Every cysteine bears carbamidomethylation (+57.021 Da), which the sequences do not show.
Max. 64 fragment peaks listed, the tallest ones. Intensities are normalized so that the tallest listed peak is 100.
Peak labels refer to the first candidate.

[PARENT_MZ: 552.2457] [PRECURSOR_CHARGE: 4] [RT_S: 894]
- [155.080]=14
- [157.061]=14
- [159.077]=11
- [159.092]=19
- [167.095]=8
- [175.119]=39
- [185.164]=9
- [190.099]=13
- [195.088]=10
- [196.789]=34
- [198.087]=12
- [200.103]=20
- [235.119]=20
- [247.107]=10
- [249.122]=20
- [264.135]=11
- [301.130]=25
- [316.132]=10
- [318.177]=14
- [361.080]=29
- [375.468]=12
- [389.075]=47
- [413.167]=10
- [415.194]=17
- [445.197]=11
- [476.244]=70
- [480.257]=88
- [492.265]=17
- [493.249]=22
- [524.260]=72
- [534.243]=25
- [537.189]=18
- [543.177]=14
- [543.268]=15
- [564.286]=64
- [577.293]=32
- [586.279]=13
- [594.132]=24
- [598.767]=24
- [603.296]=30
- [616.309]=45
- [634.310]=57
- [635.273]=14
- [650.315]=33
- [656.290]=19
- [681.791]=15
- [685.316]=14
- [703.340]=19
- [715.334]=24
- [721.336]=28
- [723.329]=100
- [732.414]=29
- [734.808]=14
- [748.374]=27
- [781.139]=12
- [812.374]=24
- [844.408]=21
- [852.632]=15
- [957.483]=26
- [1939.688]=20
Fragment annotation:
| m/z | ion |
|---|---|
| 159.092 | immonium W |
| 301.130 | b3 |
| 316.132 | int PM[+15.9949]A |
| 318.177 | y3 |
| 476.244 | y5 |
| 577.293 | y6 |
| 586.279 | b5 |
| 616.309 | y7-H2O |
| 634.310 | y7 |
| 656.290 | b11++ |
| 703.340 | y8-H2O |
| 721.336 | y8 |
| 723.329 | b6 |
| 734.808 | b13-NH3++ |
Peptide call: GWGERHPM[+15.9949]AWSSSSGTGTGNK 0.90
Molecular formula: C92H136N30O32S
Calculated mass: 2204.9658 Da
Cleavages seen: 9 of 20
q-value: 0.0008
From protein: Luciferase domain-containing protein (SMACR_01606, A0A8S9A0P6)
Species: Sordaria macrospora
Neutral mass: 2204.954 Da

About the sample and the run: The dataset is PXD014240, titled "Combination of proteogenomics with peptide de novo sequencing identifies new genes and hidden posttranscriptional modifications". The sample derives from Sordaria macrospora. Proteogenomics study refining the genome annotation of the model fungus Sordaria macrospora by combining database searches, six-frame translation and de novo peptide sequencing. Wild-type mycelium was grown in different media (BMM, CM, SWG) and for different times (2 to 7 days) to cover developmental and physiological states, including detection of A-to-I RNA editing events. Digestion of the proteins employed trypsin.